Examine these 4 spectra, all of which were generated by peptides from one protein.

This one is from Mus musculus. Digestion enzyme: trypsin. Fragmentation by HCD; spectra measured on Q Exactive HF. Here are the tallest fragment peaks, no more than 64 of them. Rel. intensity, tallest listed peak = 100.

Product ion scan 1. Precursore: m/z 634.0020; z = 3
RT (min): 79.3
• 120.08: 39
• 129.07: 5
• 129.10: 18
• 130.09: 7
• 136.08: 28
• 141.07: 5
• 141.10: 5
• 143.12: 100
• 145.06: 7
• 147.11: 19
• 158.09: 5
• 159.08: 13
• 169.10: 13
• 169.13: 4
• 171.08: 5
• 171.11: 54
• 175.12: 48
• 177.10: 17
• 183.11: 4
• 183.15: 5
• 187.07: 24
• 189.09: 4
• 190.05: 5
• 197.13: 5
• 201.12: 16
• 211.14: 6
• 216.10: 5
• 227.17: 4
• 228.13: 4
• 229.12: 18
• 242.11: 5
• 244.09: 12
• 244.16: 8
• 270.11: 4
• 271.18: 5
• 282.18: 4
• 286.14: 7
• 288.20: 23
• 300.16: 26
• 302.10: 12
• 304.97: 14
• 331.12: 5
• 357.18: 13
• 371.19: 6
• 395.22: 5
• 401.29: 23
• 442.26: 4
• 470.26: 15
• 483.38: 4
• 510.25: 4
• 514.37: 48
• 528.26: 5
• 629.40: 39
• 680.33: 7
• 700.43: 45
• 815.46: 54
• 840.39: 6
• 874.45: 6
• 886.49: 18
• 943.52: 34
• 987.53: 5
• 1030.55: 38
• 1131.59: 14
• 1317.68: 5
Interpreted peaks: 129.07 int GA, 143.12 a2, 145.06 int SG, 158.09 y1-NH3, 159.08 int EG-CO, 171.08 int TS-H2O, 171.11 b2, 175.12 y1, 187.07 int EG, 189.09 int TS, 201.12 int VE-CO, 216.10 int SGA, 227.17 int LL, 229.12 int VE, 244.09 int GAD, 271.18 y2-NH3, 286.14 int VEG, 288.20 y2, 300.16 b3, 302.10 int DAD, 331.12 int SGAD, 357.18 b4, 401.29 y3, 470.26 b5, 514.37 y4, 629.40 y5, 700.43 y6, 815.46 y7, 886.49 y8, 943.52 y9, 1030.55 y10, 1131.59 y11
Best candidate: AVEGLLDATSGADADLLLR
Conf.: 99%

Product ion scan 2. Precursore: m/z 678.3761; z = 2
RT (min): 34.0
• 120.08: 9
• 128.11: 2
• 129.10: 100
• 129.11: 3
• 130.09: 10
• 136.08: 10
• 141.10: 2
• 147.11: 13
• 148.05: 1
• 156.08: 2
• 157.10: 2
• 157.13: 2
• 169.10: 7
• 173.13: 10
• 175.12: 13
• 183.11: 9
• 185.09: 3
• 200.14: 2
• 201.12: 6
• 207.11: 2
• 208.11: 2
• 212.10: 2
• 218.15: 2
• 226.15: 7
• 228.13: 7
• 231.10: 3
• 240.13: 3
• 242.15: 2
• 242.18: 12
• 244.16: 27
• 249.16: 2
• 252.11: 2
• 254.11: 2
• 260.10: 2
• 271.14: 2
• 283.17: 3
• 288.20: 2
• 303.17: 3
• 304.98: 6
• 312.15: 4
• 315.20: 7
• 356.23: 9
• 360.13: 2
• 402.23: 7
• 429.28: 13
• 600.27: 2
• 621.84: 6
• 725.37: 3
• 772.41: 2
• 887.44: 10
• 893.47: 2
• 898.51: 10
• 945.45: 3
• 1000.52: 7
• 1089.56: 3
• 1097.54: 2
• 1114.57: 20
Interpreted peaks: 129.10 y1-H2O, 130.09 y1-NH3, 147.11 y1, 226.15 y2-H2O, 242.18 b2, 244.16 y2, 315.20 y3, 356.23 b3, 402.23 y4, 621.84 y11²⁺, 772.41 y7, 887.44 y8, 1000.52 y9, 1097.54 y10-NH3, 1114.57 y10
Best candidate: LKNLDEQLSAPK
Conf.: 99%

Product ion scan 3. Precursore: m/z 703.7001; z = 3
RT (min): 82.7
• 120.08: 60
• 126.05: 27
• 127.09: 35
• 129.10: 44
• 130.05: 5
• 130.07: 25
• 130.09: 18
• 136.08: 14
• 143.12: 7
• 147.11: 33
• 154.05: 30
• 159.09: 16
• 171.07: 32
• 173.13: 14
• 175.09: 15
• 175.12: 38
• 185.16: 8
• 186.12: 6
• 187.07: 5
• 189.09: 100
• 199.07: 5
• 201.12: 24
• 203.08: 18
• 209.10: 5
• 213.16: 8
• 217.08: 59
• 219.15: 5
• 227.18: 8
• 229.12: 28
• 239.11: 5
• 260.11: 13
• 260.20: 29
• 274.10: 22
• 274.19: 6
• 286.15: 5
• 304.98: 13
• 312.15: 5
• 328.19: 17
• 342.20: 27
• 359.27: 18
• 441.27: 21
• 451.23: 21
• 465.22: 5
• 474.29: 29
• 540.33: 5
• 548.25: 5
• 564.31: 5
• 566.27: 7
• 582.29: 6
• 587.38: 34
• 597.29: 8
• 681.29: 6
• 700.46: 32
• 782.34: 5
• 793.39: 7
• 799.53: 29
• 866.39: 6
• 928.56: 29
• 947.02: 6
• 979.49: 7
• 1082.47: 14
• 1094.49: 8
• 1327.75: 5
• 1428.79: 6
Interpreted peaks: 129.10 y1-H2O, 130.09 y1-NH3, 147.11 y1, 159.09 Imm-W, 185.16 int VL-CO, 187.07 int EG, 189.09 a2, 199.07 b2-H2O, 201.12 int VE-CO, 209.10 int AH, 213.16 int VL, 217.08 b2, 227.18 int LI, 229.12 int VE, 239.11 int HT, 260.20 y2, 274.10 b3, 328.19 int VEV, 342.20 int EVL, 359.27 y3, 441.27 int VEVL, 474.29 y4, 587.38 y5, 681.29 b7, 700.46 y6, 782.34 b8, 799.53 y7, 928.56 y8, 947.02 y17²⁺, 1082.47 b10, 1327.75 y11, 1428.79 y12
Best candidate: SEGAQAHTWNVEVLIDVLK
Conf.: 99%

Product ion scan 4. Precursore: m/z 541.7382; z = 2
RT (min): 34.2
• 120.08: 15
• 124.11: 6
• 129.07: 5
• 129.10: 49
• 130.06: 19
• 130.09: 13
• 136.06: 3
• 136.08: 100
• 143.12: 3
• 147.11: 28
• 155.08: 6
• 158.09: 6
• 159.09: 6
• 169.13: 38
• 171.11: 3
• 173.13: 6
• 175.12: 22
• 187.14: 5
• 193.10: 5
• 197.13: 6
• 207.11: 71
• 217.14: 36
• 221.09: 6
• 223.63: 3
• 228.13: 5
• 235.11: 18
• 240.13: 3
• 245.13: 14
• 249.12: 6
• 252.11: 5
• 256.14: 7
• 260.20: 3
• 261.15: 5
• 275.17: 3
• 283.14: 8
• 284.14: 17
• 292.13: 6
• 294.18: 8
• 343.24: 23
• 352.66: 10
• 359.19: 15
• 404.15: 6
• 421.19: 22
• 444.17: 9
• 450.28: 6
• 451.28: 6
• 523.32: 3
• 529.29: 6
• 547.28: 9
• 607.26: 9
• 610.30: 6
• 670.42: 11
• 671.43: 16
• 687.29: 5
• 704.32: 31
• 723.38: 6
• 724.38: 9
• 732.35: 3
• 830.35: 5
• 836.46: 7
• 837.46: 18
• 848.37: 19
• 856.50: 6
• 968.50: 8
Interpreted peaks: 129.10 y1-H2O, 130.09 y1-NH3, 136.08 Imm-Y, 147.11 y1, 159.09 Imm-W, 193.10 int YG-CO, 207.11 a2, 221.09 int YG, 235.11 b2, 256.14 int PW-CO, 261.15 y2, 284.14 int PW, 292.13 b3, 352.66 y5²⁺, 404.15 y3-NH3, 421.19 y3, 444.17 int PWC(cam), 607.26 y4, 687.29 y5-NH3, 704.32 y5, 848.37 y7
Best candidate: AYGSPWC(cam)NK
Conf.: 99%

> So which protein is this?
CCR4-NOT transcription complex subunit 1 (Cnot1, Q6ZQ08).